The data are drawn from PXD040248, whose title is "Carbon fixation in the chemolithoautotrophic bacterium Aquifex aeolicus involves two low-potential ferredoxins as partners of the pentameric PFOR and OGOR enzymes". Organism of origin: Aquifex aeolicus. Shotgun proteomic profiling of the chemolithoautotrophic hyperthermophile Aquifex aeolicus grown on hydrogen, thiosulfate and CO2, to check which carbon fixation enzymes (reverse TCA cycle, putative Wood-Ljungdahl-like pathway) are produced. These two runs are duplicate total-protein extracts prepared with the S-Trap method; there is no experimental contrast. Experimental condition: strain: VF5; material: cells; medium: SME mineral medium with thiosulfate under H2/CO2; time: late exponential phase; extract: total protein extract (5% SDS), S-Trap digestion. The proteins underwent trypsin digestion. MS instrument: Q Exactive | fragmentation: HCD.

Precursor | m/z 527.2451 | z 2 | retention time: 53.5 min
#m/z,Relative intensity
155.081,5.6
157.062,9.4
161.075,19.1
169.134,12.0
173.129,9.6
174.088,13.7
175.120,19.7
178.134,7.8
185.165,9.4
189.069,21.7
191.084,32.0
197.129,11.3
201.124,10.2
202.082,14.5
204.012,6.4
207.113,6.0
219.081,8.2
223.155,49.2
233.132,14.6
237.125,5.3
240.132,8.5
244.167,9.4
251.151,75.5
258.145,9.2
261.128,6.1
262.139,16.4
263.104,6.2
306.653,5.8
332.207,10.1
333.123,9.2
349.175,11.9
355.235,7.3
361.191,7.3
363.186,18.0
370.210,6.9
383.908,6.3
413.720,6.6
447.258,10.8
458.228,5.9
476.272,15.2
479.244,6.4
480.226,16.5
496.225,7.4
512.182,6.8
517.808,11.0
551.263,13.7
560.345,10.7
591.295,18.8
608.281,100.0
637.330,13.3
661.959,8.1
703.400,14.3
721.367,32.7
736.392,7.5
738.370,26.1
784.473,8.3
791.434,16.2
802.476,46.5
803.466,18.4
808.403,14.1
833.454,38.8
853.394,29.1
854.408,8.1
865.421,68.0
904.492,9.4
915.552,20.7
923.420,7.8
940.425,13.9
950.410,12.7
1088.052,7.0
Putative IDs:
#1 GMGSLGAMSSR, firm, 99%
Mods: none
Error: +1.3 ppm
Intensity explained: 29%
Protein: Inosine-5'-monophosphate dehydrogenase (guaB, O67820)
Protein positions: 391-401
Taxon: Aquifex aeolicus
Precursor neutral mass: 1052.476 Da
Fragment matches: 161.08 a2 | 175.12 y1 | 189.07 b2 | 258.15 int. GSL | 333.12 b4 | 361.19 y7++ | 480.23 y4 | 551.26 y5 | 608.28 y6 | 721.37 y7 | 808.40 y8 | 865.42 y9